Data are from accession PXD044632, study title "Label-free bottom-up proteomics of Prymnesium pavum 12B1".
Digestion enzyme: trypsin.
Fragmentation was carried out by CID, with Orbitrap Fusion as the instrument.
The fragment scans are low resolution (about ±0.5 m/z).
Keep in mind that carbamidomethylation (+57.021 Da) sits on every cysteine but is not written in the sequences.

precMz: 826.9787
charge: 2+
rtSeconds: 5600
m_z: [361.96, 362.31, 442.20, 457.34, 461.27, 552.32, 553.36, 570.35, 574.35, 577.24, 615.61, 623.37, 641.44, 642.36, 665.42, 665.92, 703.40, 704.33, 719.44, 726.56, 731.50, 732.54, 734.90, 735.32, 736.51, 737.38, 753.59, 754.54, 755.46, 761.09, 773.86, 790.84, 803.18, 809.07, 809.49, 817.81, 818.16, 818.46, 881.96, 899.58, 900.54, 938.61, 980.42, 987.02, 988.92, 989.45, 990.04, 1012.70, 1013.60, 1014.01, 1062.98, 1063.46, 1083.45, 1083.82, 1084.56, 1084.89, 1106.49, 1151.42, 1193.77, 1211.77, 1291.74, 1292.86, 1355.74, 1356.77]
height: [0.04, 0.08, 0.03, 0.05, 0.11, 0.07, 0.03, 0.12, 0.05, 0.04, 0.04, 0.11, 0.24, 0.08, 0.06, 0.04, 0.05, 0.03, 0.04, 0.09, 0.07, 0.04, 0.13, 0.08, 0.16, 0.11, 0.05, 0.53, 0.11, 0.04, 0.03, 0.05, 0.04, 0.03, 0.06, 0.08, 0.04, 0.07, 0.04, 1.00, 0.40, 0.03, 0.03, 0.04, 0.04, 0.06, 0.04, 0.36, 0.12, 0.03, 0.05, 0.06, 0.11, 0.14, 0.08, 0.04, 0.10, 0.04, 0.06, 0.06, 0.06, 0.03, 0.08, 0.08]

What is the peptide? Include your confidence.
AILGSQALPVEIVSQK
Match probability: 99%

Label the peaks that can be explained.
{"362.31": "y3", "461.27": "y4", "552.32": "b6-H2O", "570.35": "b6", "574.35": "y5", "623.37": "b7-H2O", "641.44": "b7", "642.36": "b7 isotope", "703.40": "y6", "734.90": "y14 2+", "736.51": "b8-H2O", "754.54": "b8", "755.46": "b8 isotope", "818.16": "precursor-H2O 2+", "899.58": "y8", "900.54": "y8 isotope", "1012.70": "y9", "1013.60": "y9 isotope", "1083.82": "y10", "1193.77": "y11-H2O", "1211.77": "y11", "1291.74": "b13", "1292.86": "b13 isotope", "1355.74": "y13", "1356.77": "y13 isotope"}

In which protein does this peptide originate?
Inosine triphosphate pyrophosphatase (AB1Y20_000630, A0AB34K9L4), residues 58 to 73.

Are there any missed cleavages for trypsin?
None were missed.